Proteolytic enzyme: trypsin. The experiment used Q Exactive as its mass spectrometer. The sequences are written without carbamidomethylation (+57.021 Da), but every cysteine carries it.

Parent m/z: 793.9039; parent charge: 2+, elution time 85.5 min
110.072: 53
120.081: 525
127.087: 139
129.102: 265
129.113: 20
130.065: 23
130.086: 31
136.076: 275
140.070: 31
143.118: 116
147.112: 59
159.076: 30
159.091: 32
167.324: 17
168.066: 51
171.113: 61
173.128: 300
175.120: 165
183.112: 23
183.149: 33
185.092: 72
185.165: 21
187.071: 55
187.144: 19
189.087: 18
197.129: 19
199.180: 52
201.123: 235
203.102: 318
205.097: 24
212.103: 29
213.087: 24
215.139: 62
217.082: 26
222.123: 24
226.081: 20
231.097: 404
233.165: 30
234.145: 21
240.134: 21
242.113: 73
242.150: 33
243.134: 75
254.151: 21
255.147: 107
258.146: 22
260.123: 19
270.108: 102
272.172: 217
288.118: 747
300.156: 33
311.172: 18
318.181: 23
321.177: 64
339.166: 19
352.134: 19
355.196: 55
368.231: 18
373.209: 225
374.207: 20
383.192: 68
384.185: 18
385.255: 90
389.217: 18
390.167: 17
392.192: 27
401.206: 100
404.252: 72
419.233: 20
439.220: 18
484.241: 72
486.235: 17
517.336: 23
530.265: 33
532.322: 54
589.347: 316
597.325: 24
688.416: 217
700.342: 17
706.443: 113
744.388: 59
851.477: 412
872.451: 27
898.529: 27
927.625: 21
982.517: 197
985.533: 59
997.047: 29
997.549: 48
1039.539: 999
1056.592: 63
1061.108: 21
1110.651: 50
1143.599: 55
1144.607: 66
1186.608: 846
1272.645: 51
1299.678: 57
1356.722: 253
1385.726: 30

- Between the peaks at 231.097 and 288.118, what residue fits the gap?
  Here the gap is 57.021, a match for glycine (G) with its residue mass of 57.021.

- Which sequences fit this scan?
    TEGLFGMYVGFLPR [firm]

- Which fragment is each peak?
  120.081 is Imm-F | 129.113 is Imm-R | 136.076 is Imm-Y | 143.118 is internal GL-CO | 159.076 is internal EG-CO | 171.113 is internal GL | 175.120 is y1 | 187.071 is internal EG | 203.102 is a2 | 205.097 is internal FG | 213.087 is b2-H2O | 231.097 is b2 | 255.147 is y2-NH3 | 260.123 is a3 | 270.108 is b3-H2O | 272.172 is y2 | 288.118 is b3 | 300.156 is internal EGL | 318.181 is internal GLF | 352.134 is internal GMY | 368.231 is y3-NH3 | 373.209 is a4 | 383.192 is b4-H2O | 385.255 is y3 | 401.206 is b4 | 530.265 is b5-H2O | 532.322 is y4 | 589.347 is y5 | 688.416 is y6 | 851.477 is y7 | 982.517 is y8 | 1039.539 is y9 | 1186.608 is y10 | 1299.678 is y11 | 1356.722 is y12

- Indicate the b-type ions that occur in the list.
  b2, b3 and b4.